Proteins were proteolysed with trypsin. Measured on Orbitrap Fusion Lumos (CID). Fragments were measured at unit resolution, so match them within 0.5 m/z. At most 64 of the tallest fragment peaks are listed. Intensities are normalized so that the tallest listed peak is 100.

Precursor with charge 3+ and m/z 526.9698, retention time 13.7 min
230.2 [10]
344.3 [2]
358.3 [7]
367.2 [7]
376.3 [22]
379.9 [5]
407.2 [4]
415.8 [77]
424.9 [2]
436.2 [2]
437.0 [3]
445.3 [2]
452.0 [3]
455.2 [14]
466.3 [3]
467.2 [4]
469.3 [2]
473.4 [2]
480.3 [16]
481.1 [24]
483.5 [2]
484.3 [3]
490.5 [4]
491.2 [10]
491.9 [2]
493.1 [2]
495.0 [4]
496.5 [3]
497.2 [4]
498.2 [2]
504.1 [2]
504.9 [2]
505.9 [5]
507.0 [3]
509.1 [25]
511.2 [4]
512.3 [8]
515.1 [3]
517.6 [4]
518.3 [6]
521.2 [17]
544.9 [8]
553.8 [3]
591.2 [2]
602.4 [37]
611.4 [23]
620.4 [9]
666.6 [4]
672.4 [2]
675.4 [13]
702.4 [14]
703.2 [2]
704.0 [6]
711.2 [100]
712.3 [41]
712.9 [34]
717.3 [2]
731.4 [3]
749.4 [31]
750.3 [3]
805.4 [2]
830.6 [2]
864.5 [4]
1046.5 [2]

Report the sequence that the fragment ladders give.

Precursor neutral mass is 1577.888 Da (m/z 526.9698, charge state 3+).

The y series goes from the C-terminus, and its starting value is water plus a proton (19.018):
y1 376.3: +357.3 = K(+229.16)
y2 491.2: +114.9 = D
y3 620.4: +129.2 = E
y4 749.4: +129.0 = E
y5 864.5: +115.1 = D
Delta (MH+ - last y): 714.4 = a gap consistent with K(+229.16) + Q, after taking off the terminal +229.16

The steps fix <gap 714.4>DEEDK(tmt), where a mass stands for residues that they leave open.

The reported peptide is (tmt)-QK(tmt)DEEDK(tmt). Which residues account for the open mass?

714.4 = (tmt)-QK(tmt) (calculated 714.479)
The peptide's calculated mass is 1577.887 Da.

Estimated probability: 98%
Peak assignments: y1 at 376.3 | b3(2+) at 415.8 | b4(2+) at 480.3 | y2 at 491.2 | parent-H2O(3+) at 521.2 | b5(2+) at 544.9 | b6(2+) at 602.4 | y6(2+) at 611.4 | y3 at 620.4 | y4-H2O at 731.4 | y4 at 749.4 | y4 M+1 at 750.3 | b3 at 830.6 | y5 at 864.5